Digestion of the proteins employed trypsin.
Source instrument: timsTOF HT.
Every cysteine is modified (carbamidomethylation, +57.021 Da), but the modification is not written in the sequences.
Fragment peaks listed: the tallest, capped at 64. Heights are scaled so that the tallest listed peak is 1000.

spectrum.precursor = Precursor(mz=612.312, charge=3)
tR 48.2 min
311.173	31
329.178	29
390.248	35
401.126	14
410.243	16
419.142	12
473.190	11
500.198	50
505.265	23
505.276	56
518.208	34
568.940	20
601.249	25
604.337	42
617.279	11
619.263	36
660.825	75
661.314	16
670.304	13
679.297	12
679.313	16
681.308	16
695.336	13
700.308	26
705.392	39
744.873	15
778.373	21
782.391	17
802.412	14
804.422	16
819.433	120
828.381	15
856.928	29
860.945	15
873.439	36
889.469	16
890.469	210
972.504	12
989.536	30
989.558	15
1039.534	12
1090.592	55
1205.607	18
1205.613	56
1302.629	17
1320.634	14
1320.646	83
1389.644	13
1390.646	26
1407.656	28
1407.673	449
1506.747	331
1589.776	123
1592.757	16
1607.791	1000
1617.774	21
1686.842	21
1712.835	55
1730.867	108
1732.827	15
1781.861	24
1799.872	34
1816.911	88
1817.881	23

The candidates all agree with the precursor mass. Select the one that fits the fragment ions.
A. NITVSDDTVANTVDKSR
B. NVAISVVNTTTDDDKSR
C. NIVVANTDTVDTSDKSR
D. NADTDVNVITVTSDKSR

NITVSDDTVANTVDKSR, labeled A. Ion matches (b and y): 16 for A, 3 for B, 4 for C and 3 for D.

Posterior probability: 0.99
Peak identities:
- b3-H2O, 311.173
- b3, 329.178
- y3, 390.248
- b4-H2O, 410.243
- int. SDDT, 419.142
- y4, 505.276
- y5, 604.337
- y12++, 660.825
- y13-H2O++, 695.336
- y6, 705.392
- y14-H2O++, 744.873
- b15-H2O++, 778.373
- y7-NH3, 802.412
- y7, 819.433
- b8-H2O, 828.381
- y16++, 860.945
- y8-NH3, 873.439
- y8, 890.469
- y9-NH3, 972.504
- y9, 989.536
- y10, 1090.592
- y11, 1205.613
- y12-H2O, 1302.629
- y12, 1320.634
- y13-H2O, 1389.644
- y13-NH3, 1390.646
- y13, 1407.673
- y14, 1506.747
- y15-H2O, 1589.776
- y15, 1607.791